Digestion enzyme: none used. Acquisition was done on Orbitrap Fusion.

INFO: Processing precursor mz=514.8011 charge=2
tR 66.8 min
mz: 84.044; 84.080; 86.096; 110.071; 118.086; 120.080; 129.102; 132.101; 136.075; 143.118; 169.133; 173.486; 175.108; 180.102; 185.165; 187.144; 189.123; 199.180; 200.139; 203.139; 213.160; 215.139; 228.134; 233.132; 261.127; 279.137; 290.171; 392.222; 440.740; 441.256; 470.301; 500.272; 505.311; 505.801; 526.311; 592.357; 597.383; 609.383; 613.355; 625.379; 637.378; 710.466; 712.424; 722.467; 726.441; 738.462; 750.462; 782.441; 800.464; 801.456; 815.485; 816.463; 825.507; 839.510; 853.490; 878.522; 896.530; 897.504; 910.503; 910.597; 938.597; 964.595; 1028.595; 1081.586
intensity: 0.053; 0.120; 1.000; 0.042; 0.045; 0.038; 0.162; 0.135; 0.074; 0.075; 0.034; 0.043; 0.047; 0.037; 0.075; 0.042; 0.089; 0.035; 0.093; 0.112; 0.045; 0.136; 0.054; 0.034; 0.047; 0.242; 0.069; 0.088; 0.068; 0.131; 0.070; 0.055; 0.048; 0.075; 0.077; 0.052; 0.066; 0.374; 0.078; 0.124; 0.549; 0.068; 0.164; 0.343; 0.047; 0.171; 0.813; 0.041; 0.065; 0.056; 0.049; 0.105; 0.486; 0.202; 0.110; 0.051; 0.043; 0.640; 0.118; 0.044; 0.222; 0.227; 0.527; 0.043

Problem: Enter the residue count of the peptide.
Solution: A total of 9 residues.

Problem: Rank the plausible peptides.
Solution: RLNGPVIM[+15.9949]L
Conf.: confident, 99%
Could also be: none

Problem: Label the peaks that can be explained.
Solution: 86.096 -> Imm-L/I, 132.101 -> y1+, 215.139 -> y2-CH4SO+, 261.127 -> y2-H2O+, 279.137 -> y2+, 392.222 -> y3+, 440.740 -> b8-NH3++, 441.256 -> b4+, 609.383 -> a6+, 637.378 -> b6+, 722.467 -> a7+, 750.462 -> b7+, 897.504 -> b8+, 1028.595 -> precursor+
Looks chimeric with: RLQQVLTGL (2+, m/z 514.32): 189.123 -> y2+, 290.171 -> y3+, 526.311 -> b4+, 625.379 -> b5+, 738.462 -> b6+, 839.510 -> b7+, 896.530 -> b8+